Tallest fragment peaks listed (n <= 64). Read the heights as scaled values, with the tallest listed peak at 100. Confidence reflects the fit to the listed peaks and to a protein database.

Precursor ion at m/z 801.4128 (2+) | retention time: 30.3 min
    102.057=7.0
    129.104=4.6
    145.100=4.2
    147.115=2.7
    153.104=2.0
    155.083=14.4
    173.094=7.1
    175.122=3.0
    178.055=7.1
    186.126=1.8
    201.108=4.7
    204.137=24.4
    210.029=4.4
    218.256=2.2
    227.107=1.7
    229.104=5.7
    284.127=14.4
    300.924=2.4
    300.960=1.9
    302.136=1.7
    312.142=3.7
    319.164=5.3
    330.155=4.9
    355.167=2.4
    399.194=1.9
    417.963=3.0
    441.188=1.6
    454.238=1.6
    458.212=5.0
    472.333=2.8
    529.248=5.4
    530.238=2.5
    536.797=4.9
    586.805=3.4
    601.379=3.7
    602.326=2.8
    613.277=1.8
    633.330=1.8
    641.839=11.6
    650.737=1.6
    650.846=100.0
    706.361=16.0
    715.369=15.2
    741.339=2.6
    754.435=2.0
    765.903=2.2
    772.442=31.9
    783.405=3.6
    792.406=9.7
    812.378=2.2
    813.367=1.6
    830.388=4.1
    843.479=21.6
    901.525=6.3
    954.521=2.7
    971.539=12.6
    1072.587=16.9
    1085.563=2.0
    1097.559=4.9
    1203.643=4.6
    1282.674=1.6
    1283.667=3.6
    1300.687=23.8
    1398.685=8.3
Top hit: ATEPMTQAPTRVDGK (secure, 99%)
Calculated monoisotopic mass: 1600.7879 Da | Precursor error: +14.4 ppm | Share of listed intensity explained: 85% | Cleavages seen: 10 of 14 | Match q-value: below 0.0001 | Protein match: Aspartate--tRNA ligase (aspS, A0AB35G123) | Location: 562-576
What each peak is:
    102.057=7.0 immonium E
    129.104=4.6 y1-H2O
    145.100=4.2 a2
    147.115=2.7 y1
    153.104=2.0 unknown
    155.083=14.4 b2-H2O
    173.094=7.1 b2
    175.122=3.0 unknown
    178.055=7.1 unknown
    186.126=1.8 y2-H2O
    201.108=4.7 int. PM-CO
    204.137=24.4 y2
    210.029=4.4 unknown
    218.256=2.2 unknown
    227.107=1.7 int. EP
    229.104=5.7 int. PM
    284.127=14.4 b3-H2O
    300.924=2.4 unknown
    300.960=1.9 unknown
    302.136=1.7 b3
    312.142=3.7 int. PMT-H2O
    319.164=5.3 y3
    330.155=4.9 int. PMT
    355.167=2.4 unknown
    399.194=1.9 b4
    417.963=3.0 unknown
    441.188=1.6 unknown
    454.238=1.6 unknown
    458.212=5.0 int. PMTQ
    472.333=2.8 unknown
    529.248=5.4 int. PMTQA
    530.238=2.5 b5
    536.797=4.9 y10++
    586.805=3.4 unknown
    601.379=3.7 unknown
    602.326=2.8 unknown
    613.277=1.8 b6-H2O
    633.330=1.8 b12-H2O++
    641.839=11.6 y12-H2O++
    650.737=1.6 unknown
    650.846=100.0 y12++
    706.361=16.0 y13-H2O++
    715.369=15.2 y13++
    741.339=2.6 b7-H2O
    754.435=2.0 y7-H2O
    765.903=2.2 unknown
    772.442=31.9 y7
    783.405=3.6 unknown
    792.406=9.7 prec-H2O++
    812.378=2.2 b8-H2O
    813.367=1.6 unknown
    830.388=4.1 b8
    843.479=21.6 y8
    901.525=6.3 unknown
    954.521=2.7 y9-NH3
    971.539=12.6 y9
    1072.587=16.9 y10
    1085.563=2.0 unknown
    1097.559=4.9 unknown
    1203.643=4.6 unknown
    1282.674=1.6 y12-H2O
    1283.667=3.6 b12
    1300.687=23.8 y12
    1398.685=8.3 b13

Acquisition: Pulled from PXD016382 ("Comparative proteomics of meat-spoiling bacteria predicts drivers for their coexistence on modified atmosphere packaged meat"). Sample conditions: material: bacterial cells; medium: meat simulation medium; time: exponential growth phase. Protease for the digest: trypsin. Recorded with HCD fragmentation (instrument: Q Exactive HF-X).